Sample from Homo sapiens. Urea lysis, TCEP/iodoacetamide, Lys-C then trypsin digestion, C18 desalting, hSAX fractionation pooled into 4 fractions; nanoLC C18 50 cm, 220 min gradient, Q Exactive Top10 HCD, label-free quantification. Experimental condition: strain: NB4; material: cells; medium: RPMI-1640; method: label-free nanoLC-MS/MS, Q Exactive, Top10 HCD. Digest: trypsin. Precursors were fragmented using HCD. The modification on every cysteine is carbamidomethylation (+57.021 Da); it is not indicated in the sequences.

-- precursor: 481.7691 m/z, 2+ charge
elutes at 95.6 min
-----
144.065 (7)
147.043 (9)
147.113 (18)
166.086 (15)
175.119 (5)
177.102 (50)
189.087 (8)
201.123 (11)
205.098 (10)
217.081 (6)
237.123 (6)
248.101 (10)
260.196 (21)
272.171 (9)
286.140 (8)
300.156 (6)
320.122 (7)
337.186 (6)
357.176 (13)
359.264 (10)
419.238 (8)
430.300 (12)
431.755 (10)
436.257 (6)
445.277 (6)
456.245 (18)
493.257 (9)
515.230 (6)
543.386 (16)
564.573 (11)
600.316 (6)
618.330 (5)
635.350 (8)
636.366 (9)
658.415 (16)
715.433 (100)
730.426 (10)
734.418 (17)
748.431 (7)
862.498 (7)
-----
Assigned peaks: 147.113 y1; 260.196 y2; 359.264 y3; 430.300 y4; 543.386 y5; 658.415 y6; 715.433 y7; 862.498 y8; 431.755 y8++; 248.101 b2; 177.102 FG-CO internal; 205.098 FG internal; 286.140 GDL internal; 300.156 DLA internal; 320.122 FGD internal; 357.176 GDLA internal
Peptide candidates:
#1 (carb)-GFGDLAVLK, probability 0.99
Chemical formula: C44H71N11O13 | Theoretical neutral mass: 961.5233 Da | Share of listed intensity explained: 60% | Bonds covered: 8 of 8 | Stretches of unproven order: none